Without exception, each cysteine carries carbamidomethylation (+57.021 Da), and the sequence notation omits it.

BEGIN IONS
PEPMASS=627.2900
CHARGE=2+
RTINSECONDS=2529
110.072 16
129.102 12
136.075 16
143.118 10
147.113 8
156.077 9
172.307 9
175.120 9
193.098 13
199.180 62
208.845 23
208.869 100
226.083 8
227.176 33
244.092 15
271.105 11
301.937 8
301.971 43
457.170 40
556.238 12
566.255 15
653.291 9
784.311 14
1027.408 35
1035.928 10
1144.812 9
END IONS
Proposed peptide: LLNENNVADDH (prob. 99%)
Molecular formula: C51H80N16O21 | Calculated monoisotopic mass: 1252.5684 Da | Error: -2.3 ppm | Share of listed intensity explained: 44% | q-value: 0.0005
What each peak is: 110.072 immonium H, 156.077 y1+, 199.180 a2+, 226.083 internal NE-H2O, 227.176 b2+, 244.092 internal NE, 271.105 y2+, 457.170 y4+, 556.238 y5+, 1027.408 y9+

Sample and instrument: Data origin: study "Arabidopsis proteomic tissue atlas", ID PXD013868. The sample was sourced from Arabidopsis thaliana. Atlas of the proteome and phosphoproteome of 30 tissues of Arabidopsis thaliana Col-0, with protein complex profiling by size-exclusion chromatography in leaf, flower and root, and a seed protein chase experiment with cycloheximide or MG132 over 8 to 24 h. Each sample was deeply fractionated offline, so runs are fractions of samples. The sample: strain: Columbia-0; genotype: wild type. The enzyme used for digestion was trypsin. Instrument: Q Exactive HF, HCD.